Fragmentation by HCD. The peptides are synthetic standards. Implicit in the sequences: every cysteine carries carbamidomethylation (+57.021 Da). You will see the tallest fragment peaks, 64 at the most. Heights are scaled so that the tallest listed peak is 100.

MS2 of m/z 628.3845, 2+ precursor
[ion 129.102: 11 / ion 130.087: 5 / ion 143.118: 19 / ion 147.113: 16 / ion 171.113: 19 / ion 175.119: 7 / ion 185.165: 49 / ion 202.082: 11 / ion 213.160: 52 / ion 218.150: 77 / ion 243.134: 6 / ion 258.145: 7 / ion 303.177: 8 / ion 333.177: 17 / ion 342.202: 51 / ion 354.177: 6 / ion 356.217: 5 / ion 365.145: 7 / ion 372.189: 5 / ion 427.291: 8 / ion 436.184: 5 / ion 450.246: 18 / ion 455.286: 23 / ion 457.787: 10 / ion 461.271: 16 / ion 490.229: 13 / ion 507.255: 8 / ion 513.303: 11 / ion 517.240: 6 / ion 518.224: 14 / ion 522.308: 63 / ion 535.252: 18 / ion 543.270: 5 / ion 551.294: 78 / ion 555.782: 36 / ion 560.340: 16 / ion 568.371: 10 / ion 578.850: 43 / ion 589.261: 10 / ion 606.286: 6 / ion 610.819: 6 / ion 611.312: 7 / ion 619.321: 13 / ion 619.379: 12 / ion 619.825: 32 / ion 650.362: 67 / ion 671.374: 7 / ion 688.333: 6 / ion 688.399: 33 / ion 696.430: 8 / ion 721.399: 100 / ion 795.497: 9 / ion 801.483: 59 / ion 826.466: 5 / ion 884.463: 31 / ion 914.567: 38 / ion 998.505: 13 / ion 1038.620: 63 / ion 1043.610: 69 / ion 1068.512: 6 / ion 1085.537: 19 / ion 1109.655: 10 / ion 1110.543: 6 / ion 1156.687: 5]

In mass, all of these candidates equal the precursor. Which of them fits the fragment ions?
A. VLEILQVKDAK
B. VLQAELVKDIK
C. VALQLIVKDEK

Best fit: A

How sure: 99%
Labelled peaks: {"y(1)-18": 129.10, "y(1)-17": 130.09, "y(1)": 147.11, "a(2)": 185.17, "b(2)": 213.16, "y(2)": 218.15, "internal-LE": 243.13, "y(3)": 333.18, "b(3)": 342.20, "internal-LEI": 356.22, "a(4)": 427.29, "b(4)": 455.29, "y(8)^2": 457.79, "y(4)": 461.27, "y(9)-18^2": 513.30, "y(9)^2": 522.31, "y(5)": 560.34, "b(5)": 568.37, "y(10)^2": 578.85, "prec-18^2": 619.38, "y(6)-17": 671.37, "y(6)": 688.40, "b(6)": 696.43, "b(7)": 795.50, "y(7)": 801.48, "y(8)": 914.57, "b(9)": 1038.62, "y(9)": 1043.61, "b(10)": 1109.66, "y(10)": 1156.69}